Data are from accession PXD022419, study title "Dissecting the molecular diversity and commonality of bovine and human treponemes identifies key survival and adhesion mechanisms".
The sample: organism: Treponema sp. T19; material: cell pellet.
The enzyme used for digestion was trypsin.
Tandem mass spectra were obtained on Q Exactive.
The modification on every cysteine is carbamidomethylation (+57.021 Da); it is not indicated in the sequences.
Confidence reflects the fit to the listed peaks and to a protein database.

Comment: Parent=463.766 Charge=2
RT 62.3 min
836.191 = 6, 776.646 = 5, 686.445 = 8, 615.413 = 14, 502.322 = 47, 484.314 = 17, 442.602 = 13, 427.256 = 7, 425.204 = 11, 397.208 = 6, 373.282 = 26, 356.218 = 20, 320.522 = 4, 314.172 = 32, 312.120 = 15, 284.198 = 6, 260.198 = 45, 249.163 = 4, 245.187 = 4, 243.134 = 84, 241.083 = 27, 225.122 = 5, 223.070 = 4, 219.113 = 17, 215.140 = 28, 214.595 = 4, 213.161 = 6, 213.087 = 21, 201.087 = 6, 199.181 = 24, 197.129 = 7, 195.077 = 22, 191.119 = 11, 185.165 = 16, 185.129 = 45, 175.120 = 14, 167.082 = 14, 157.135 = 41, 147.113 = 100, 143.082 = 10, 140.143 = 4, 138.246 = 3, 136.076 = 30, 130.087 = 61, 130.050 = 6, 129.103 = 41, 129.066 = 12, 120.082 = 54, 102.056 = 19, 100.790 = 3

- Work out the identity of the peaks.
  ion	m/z
imm. E	102.056
y1-H2O	129.103
y1-NH3	130.087
y1	147.113
a2	213.087
b2-H2O	223.070
b2	241.083
y2	260.198
b3	312.120
internal-EAL	314.172
internal-LEL	356.218
y3	373.282
a4	397.208
b4	425.204
internal-ALEL	427.256
y4-H2O	484.314
y4	502.322
y5	615.413
y6	686.445

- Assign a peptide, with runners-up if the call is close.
  [-17.0265]-QEALELLK 99%